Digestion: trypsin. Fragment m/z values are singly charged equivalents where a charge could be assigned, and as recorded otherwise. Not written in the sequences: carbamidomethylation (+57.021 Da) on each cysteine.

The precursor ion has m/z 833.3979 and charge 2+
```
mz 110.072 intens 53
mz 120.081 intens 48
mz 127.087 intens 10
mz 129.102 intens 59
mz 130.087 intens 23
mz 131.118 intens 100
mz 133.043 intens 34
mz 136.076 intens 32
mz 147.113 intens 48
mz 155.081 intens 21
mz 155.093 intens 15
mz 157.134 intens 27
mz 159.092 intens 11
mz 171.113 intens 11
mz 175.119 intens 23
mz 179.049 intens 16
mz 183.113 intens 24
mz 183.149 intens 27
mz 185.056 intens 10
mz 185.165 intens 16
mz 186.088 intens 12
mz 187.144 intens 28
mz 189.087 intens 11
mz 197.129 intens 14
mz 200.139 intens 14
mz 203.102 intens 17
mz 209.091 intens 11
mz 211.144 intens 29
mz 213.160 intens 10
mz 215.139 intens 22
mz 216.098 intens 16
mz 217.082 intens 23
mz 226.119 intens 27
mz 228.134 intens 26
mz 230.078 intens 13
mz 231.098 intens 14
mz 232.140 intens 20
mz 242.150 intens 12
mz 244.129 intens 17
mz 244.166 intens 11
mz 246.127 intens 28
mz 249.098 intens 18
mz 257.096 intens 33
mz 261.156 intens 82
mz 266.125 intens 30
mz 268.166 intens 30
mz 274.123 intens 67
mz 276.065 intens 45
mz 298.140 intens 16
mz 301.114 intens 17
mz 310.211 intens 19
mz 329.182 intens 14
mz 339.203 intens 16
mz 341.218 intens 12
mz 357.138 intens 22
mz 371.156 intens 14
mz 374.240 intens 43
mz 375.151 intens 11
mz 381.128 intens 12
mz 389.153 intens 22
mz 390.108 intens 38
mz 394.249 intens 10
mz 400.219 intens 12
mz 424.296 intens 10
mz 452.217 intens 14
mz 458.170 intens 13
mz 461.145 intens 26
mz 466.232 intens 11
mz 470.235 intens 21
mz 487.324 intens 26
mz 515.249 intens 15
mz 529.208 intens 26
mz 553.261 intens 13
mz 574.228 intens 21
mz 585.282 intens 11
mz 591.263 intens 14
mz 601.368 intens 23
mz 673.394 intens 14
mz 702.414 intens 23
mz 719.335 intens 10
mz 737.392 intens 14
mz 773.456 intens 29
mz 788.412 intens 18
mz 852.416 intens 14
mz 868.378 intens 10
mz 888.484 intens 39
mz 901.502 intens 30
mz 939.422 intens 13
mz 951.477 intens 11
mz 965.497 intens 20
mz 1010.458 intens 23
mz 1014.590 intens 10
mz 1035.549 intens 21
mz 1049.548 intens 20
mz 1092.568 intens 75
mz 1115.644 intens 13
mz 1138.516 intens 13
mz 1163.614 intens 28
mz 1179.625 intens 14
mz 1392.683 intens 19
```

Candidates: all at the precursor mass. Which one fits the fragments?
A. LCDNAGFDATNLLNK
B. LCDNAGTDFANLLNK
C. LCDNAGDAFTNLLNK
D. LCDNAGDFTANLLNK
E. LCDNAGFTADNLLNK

Candidate A, LCDNAGFDATNLLNK. The b and y ions that match come to 15 for A, 12 for B, 13 for C, 13 for D and 13 for E.

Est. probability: 99%
Peak labels: 261.156 y2 | 1092.568 y10 | 274.123 b2 | 129.102 y1-H2O | 147.113 y1 | 120.081 Imm-F | 374.240 y3 | 888.484 y8 | 390.108 internal CDN | 133.043 Imm-C(cam) | 773.456 y7 | 246.127 a2 | 1163.614 y11 | 461.145 internal CDNA | 487.324 y4 | 601.368 y5 | 702.414 y6 | 130.087 y1-NH3 | 389.153 b3 | 1035.549 y9 | 574.228 b5 | 1392.683 y13 | 301.114 internal DNA | 244.129 y2-NH3 | 329.182 internal TNL | 400.219 internal ATNL | 341.218 internal NLL